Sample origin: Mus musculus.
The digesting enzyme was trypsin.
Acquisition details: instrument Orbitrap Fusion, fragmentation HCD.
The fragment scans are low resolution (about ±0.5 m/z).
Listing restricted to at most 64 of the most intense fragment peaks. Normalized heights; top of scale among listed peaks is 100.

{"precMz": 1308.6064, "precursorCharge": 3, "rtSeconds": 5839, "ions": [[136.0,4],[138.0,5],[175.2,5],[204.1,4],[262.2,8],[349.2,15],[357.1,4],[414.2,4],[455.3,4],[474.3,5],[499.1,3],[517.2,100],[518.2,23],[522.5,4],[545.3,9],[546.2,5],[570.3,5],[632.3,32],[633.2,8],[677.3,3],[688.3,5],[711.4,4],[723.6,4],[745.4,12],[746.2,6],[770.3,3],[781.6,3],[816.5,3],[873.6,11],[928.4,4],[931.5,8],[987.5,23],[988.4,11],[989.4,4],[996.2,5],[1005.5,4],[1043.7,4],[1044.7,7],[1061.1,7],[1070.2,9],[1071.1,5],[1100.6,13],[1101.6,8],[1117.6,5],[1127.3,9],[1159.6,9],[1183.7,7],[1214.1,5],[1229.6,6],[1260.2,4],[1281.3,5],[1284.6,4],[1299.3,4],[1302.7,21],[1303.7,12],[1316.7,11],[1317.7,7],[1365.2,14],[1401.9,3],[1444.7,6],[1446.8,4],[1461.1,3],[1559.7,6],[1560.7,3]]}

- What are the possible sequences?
  GFLRAPSSDLDTDAEGDDFELLDQSELNQLDPASSR
How sure: 99%

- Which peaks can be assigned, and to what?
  {"175.2": "y1", "262.2": "y2", "349.2": "y3", "474.3": "b4", "517.2": "y5", "518.2": "y5+i", "545.3": "b5", "632.3": "y6", "633.2": "y6+i", "688.3": "b13^2", "711.4": "b7-H2O", "745.4": "y7", "746.2": "y7+i", "816.5": "b8", "873.6": "y8", "931.5": "b9", "987.5": "y9", "988.4": "y9+i", "1005.5": "b19^2", "1044.7": "b10", "1061.1": "b20-H2O^2", "1070.2": "b20^2", "1100.6": "y10", "1101.6": "y10+i", "1117.6": "b21-H2O^2", "1159.6": "b11", "1229.6": "y11", "1302.7": "p-H2O^3", "1316.7": "y12", "1317.7": "y12+i", "1444.7": "y13", "1446.8": "b14", "1559.7": "y14", "1560.7": "y14+i"}

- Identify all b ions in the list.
  b4, b5, b8, b9, b10, b11, b13, b14, b19 and b20.

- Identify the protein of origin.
  Reticulophagy regulator 3 (Retreg3, Q9CQV4), residues 429 to 464.

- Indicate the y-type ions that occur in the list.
  y1, y2, y3, y5, y6, y7, y8, y9, y10, y11, y12, y13 and y14.